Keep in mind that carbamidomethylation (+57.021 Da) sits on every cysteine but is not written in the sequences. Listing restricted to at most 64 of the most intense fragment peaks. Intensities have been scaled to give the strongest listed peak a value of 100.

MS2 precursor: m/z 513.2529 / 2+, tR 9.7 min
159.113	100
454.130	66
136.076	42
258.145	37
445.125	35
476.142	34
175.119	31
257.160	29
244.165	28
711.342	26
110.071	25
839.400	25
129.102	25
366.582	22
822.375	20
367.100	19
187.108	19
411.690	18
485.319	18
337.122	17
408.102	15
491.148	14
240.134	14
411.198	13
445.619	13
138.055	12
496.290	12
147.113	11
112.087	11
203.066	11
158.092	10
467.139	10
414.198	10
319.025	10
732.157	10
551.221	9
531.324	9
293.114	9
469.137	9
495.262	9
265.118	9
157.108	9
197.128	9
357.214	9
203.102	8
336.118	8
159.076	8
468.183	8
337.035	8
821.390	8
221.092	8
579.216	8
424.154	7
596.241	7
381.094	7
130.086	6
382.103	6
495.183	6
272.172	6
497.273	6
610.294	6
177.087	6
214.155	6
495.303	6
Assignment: SVQTDNHPK (prob. 99%)
Modifications: none
Formula: C42H68N14O16
Theoretical neutral mass: 1024.4938 Da
Matched intensity: 34%
Backbone bonds with an ion: 6 of 8
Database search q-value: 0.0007
Fragment assignments: imm(H) 110.071, y1-H2O 129.102, y1-NH3 130.086, y1 147.113, a2 159.113, b2 187.108, y2 244.165, y7-H2O²⁺ 411.198, y7-NH3²⁺ 411.690, internal TDNH 468.183, y4 495.262, y5 610.294, y6 711.342, y7-H2O 821.390, y7-NH3 822.375, y7 839.400

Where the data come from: The biological material was derived from Bos taurus. Rod outer segments in LiP buffer, calmodulin titration, 5 min proteinase K or water, boiled, deoxycholate, TCEP/iodoacetamide, trypsin/Lys-C, C18 cleanup; Easy-nLC 1200 C18 120 min gradient, Orbitrap Exploris 480, 41-window DIA; pooled DDA for library. Protease for the digest: trypsin. Instrument: Orbitrap Exploris 480, HCD.